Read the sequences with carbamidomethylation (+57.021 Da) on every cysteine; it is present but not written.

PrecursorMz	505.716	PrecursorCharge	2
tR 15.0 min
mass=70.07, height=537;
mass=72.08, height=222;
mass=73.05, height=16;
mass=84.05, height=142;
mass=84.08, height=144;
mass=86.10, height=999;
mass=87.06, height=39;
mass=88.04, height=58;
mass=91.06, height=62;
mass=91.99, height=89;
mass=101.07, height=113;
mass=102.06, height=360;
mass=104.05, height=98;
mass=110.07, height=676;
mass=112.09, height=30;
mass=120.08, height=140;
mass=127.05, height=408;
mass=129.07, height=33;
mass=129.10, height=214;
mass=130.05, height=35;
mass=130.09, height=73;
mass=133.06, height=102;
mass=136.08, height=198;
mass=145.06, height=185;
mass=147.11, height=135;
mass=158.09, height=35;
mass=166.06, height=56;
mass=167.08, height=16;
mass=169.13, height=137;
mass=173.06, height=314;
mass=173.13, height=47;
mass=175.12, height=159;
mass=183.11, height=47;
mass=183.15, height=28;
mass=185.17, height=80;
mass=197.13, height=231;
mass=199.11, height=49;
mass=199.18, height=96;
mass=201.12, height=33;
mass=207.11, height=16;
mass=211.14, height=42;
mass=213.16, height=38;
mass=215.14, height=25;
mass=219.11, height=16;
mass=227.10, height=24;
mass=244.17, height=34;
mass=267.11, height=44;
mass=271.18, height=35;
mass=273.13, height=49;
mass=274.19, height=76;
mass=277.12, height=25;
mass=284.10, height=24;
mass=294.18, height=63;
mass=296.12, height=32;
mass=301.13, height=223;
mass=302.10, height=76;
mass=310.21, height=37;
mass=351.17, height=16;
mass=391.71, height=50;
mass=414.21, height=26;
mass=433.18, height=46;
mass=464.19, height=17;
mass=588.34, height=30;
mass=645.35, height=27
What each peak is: no assignments
Interpretation: no peptide assigned
Observed mass: 1009.417 Da

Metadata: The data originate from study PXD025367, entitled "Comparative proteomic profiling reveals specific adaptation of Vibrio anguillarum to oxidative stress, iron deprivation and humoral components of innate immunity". Recorded for this sample: organism: Vibrio anguillarum. Protein cleavage by trypsin. Spectra from Q Exactive, fragmentation method HCD.